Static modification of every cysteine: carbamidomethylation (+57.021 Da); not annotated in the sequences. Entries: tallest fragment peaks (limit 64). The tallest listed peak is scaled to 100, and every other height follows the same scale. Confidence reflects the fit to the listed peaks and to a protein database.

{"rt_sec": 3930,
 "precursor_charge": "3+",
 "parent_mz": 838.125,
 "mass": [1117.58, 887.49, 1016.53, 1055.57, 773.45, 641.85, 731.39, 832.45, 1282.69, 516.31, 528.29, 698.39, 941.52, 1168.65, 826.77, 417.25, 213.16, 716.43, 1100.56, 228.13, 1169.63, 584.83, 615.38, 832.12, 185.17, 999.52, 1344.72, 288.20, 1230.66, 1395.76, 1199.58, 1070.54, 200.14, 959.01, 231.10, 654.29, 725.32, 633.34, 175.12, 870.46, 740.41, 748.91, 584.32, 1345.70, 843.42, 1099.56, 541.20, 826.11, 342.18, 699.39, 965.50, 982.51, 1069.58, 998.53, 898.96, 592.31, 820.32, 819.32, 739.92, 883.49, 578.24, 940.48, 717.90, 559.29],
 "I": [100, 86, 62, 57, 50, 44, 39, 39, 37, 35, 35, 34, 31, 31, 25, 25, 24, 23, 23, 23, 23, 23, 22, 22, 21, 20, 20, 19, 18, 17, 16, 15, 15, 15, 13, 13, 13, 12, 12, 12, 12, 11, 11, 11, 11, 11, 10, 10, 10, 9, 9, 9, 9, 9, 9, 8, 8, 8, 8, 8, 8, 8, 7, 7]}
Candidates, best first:
  LVYAHFPININLTENGTVVEIR (confidence 0.99)
Mods: none | Formula: C115H182N30O33 | Theoretical neutral mass: 2511.3486 Da | Bond coverage: 17 of 21 | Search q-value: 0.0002 | Stretches of unproven order: L1-V2, Y3-H5, P7-I8
Fragment matches: 175.12 [y1]; 288.20 [y2]; 417.25 [y3]; 516.31 [y4]; 615.38 [y5]; 716.43 [y6]; 773.45 [y7]; 887.49 [y8]; 1016.53 [y9]; 1117.58 [y10]; 559.29 [y10^2]; 1230.66 [y11]; 1344.72 [y12]; 213.16 [b2]; 584.32 [b5]; 731.39 [b6]; 941.52 [b8]; 1055.57 [b9]; 528.29 [b9^2]; 1168.65 [b10]; 584.83 [b10^2]; 1282.69 [b11]; 641.85 [b11^2]; 1395.76 [b12]; 698.39 [b12^2]; 748.91 [b13^2]; 870.46 [b15^2]; 898.96 [b16^2]; 1169.63 [b21^2]; 998.53 [y9-H2O]; 999.52 [y9-NH3]; 1099.56 [y10-H2O]; 1100.56 [y10-NH3]; 633.34 [b11-NH3^2]; 740.41 [b13-NH3^2]; 940.48 [b17-H2O^2]; 185.17 [a2]; 832.12 [precursor-H2O^3]; 832.45 [precursor-NH3^3]; 200.14 [int IN-CO]; 228.13 [int IN]; 231.10 [int TE]; 342.18 [int NIN]

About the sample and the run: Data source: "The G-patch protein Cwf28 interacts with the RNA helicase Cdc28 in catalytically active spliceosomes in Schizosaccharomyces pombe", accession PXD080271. Biological source: Schizosaccharomyces pombe. Sample details: strain: h- cwf28-TAP::KanMX4; genotype: Cwf28 C-terminally TAP-tagged; material: tandem affinity purification eluate from cells; treatment: bait: Cwf28-TAP; medium: YE + 5S, 32 °C; extract: tandem affinity purification, tryptic digest. Proteolysis was carried out with trypsin. Tandem mass spectra were obtained on LTQ Orbitrap Elite by means of HCD fragmentation.